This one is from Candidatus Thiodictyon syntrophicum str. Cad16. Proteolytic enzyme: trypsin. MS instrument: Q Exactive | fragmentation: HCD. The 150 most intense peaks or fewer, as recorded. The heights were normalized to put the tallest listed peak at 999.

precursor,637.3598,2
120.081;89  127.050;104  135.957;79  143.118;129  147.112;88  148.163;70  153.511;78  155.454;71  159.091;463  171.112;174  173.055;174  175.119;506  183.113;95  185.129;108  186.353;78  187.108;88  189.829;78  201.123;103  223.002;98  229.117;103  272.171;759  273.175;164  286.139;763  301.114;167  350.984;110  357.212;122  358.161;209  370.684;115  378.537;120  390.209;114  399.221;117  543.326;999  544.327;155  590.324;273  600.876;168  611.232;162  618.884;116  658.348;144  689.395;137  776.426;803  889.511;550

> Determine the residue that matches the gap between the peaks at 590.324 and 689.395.
The two peaks differ by 99.071; this matches valine (V), residue mass 99.068.

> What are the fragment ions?
776.426 y(8); 286.139 b(3); 889.511 y(9); 175.119 y(1); 590.324 y(6); 171.112 b(2); 689.395 y(7); 143.118 a(2); 357.212 internal VVTG; 390.209 y(4)

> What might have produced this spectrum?
1. AVDVLSVVTGSAR - firm